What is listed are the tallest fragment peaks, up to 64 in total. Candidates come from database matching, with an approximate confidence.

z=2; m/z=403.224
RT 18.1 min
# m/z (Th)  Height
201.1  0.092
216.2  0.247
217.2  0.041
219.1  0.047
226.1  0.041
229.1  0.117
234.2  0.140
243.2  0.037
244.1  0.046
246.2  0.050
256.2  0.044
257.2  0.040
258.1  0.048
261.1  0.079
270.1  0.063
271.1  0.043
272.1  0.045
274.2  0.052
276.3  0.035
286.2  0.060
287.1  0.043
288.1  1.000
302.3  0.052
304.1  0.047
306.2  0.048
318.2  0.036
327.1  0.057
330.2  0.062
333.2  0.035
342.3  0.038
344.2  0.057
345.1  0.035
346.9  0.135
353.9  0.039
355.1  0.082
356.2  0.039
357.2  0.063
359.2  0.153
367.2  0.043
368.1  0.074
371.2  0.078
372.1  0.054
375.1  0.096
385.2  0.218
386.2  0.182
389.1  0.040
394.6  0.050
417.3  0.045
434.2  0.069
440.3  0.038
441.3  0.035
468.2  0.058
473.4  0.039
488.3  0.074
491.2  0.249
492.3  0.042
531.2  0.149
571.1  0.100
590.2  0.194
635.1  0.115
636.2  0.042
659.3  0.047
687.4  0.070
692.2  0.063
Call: TNVGSISK
Assignment confidence: 0.99
Mods: none; Formula: C33H60N10O13; Matched intensity: 21%; From protein: Uncharacterized protein YrpD (yrpD, O05411); Protein's organism: Bacillus subtilis; Order not shown by the fragments: T1-N2
Peaks accounted for:
b2	216.2
y2	234.2
y3	346.9
b4-NH3	355.1
y4	434.2
y5	491.2
y5 13C	492.3
y6	590.2
b7	659.3

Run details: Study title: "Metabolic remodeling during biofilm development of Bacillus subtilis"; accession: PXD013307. Organism: Bacillus subtilis subsp. subtilis NCIB 3610 = ATCC 6051 = DSM 10. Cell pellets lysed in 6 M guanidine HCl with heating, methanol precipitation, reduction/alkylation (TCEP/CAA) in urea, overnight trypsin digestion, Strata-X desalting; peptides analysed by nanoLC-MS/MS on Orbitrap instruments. Experimental condition: strain: NCIB 3610; material: pellicle biofilm cells; time: 32 h. The digesting enzyme was trypsin. Fragment ions were generated by HCD. MS2 resolution: low (0.5 m/z tolerance).